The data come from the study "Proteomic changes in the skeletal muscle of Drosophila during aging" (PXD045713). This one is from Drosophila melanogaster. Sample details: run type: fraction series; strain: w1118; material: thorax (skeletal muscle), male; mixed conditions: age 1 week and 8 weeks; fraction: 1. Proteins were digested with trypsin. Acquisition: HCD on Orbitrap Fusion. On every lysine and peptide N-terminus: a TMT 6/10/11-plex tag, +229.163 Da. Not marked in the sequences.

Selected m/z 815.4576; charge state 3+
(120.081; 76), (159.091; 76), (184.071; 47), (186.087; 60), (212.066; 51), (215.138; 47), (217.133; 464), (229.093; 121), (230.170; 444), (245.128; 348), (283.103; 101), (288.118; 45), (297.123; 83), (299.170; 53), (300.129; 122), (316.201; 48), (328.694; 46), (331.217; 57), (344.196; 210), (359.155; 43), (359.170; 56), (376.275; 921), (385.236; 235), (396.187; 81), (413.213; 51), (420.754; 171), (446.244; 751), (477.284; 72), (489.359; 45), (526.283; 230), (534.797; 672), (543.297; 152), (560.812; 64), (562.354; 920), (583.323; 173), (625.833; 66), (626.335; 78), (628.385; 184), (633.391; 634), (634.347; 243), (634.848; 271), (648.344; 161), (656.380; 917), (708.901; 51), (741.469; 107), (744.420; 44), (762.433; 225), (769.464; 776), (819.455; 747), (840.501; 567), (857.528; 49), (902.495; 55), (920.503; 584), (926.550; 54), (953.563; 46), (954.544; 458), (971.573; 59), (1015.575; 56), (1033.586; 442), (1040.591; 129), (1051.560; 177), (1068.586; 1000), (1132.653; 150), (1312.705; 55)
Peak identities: Imm-F = 120.08, Imm-W = 159.09, internal-AN = 186.09, internal-LT = 215.14, internal-PF-CO = 217.13, internal-NN = 229.09, cleaved tag = 230.17, internal-PF = 245.13, internal-TGE = 288.12, internal-LAN = 299.17, internal-ANN = 300.13, b1 = 331.22, internal-PFV = 344.20, internal-TGEA = 359.16, internal-NPF = 359.17, y1 = 376.28, internal-LANN = 413.21, b2 = 446.24, b3 = 543.30, y2 = 562.35, a4 = 628.39, y3 = 633.39, b4 = 656.38, a5 = 741.47, y4-H2O = 744.42, y4 = 762.43, b5 = 769.46, y5 = 819.46, b6 = 840.50, y6-H2O = 902.50, y6 = 920.50, a7 = 926.55, b7 = 954.54, y7-H2O = 1015.58, y7 = 1033.59, a8 = 1040.59, b8-NH3 = 1051.56, b8 = 1068.59, y8 = 1132.65, b10 = 1312.71
First choice: TDPILANNPFVLTGEAWK (99%)
Elemental formula: C108[13C]8H180N24[15N]2O31 | Precursor error: -0.3 ppm | Bonds covered: 16 of 17 | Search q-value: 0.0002 | Species: Drosophila melanogaster | Stretches of unproven order: P9-F10